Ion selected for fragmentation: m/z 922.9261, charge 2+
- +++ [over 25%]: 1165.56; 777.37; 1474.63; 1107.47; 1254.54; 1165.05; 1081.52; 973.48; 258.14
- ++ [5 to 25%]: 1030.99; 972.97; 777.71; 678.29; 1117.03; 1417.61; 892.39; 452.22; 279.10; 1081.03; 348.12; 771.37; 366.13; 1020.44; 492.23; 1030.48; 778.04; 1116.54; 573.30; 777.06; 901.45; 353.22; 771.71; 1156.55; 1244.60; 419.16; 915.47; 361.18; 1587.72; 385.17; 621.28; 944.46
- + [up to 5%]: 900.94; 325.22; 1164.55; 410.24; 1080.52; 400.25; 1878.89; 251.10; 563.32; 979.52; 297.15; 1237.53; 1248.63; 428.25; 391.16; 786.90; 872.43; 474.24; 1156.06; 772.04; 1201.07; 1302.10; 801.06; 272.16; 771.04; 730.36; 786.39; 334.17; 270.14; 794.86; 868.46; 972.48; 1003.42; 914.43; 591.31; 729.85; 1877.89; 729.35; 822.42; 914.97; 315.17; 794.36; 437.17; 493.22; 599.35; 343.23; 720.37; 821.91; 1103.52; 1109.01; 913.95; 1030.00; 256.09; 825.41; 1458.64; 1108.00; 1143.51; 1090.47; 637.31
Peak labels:
361.18,y3 +EGR
492.23,y4 +M
678.29,y6 +GE
777.37,y7 +V
892.39,y8 +D
1020.44,y9 +Q
1107.47,y10 +S
1254.54,y11 +F
1417.61,y12 +Y
1474.63,y13 +G
1587.72,y14 +I
794.36,y14++
258.14,b3 +GVT
428.25,b5 +IG
591.31,b6 +Y
825.41,b8 +FS
1003.42,y9-NH3
1090.47,y10-NH3
1237.53,y11-NH3
353.22,b4-H2O
410.24,b5-H2O
573.30,b6-H2O
720.37,b7-H2O
400.25,a5
563.32,a6
914.43,prec-NH3++
272.16,int(TIG)
334.17,int(IGY)
794.86,y14++ iso1
Plausible peptides: {"GVTIGYFSQDVGEMEGR": "99%"}
Mods: none; Molecular formula: C79H121N21O28S; Theoretical neutral mass: 1843.8411 Da; Share of listed intensity explained: 38%; Backbone bonds with an ion: 11 of 16; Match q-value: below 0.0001; Protein match: Probable ATP-binding protein YbiT (MXAN_0622, Q1DEN3); Species: Myxococcus xanthus; Residues the ladder does not order: G1-T3, G12-E13, E15-R17

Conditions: The sample material stems from Myxococcus xanthus DK 1622. Recorded for this sample: strain: DK1622 background; material: cells. The protease used was trypsin. Spectra were recorded on Orbitrap Exploris 480 using HCD fragmentation.